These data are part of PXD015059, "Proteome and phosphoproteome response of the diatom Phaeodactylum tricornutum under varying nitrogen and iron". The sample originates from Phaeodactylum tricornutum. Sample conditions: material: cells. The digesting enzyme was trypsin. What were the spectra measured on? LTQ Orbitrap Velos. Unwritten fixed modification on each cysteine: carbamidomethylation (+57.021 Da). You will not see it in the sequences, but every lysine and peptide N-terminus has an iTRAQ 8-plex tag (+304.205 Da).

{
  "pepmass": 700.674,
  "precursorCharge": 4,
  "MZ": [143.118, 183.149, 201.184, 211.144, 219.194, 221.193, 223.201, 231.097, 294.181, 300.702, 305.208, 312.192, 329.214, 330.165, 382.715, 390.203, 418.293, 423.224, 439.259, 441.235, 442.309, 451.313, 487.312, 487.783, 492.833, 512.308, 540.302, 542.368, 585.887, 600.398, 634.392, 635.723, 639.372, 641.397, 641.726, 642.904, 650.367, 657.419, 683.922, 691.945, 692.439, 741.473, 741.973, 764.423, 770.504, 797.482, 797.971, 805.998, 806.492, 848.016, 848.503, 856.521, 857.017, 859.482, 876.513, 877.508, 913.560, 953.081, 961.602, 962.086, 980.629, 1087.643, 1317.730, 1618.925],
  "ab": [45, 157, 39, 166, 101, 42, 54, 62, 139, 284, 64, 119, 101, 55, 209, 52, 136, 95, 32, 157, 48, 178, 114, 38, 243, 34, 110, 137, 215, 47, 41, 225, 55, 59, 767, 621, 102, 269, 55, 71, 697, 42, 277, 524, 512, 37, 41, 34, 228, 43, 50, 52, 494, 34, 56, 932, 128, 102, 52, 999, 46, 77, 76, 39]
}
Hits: no confident match
Observed mass: 2798.667 Da